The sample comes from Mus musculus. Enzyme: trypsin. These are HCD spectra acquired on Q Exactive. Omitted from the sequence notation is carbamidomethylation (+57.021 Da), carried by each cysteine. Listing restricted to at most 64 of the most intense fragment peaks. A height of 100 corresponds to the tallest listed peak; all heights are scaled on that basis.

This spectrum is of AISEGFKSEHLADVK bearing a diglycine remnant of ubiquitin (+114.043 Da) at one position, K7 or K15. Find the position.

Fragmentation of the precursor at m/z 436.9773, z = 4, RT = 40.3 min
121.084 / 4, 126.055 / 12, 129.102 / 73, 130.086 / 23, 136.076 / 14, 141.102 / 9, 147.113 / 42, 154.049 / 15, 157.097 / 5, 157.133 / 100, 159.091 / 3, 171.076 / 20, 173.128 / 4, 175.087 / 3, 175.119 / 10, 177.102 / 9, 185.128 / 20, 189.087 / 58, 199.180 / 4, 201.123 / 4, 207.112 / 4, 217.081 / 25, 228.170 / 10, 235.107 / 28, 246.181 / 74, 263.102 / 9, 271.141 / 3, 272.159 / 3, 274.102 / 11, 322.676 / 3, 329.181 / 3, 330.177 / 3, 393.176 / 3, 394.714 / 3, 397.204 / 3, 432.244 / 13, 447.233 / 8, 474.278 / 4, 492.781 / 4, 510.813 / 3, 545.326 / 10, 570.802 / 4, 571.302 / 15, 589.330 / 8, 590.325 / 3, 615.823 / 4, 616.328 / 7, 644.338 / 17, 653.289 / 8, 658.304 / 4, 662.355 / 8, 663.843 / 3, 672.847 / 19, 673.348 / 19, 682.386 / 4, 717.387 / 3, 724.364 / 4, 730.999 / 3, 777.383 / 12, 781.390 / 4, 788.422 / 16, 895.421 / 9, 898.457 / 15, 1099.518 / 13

Putting the modification on K7 matches y1 at 147.113, y2 at 246.181 and y8 at 898.457; putting it on K15 does not. The modification is assigned to K7: AISEGFK(+114.04)SEHLADVK.

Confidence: 99%
Fragment ions:
y1-H2O	129.102
y1-NH3	130.086
y1	147.113
a2	157.133
int(IS-CO)	173.128
b2	185.128
int(SE-CO)	189.087
int(IS)	201.123
int(SE)	217.081
y2-H2O	228.170
y2	246.181
b3	272.159
int(SEG)	274.102
int(K(+114.04)S)	330.177
y4	432.244
int(GFK(+114.04))	447.233
y5	545.326
y9(2+)	570.802
y10(2+)	644.338
y11-H2O(2+)	663.843
y11(2+)	672.847
y11(2+) iso1	673.348
y6	682.386
y8	898.457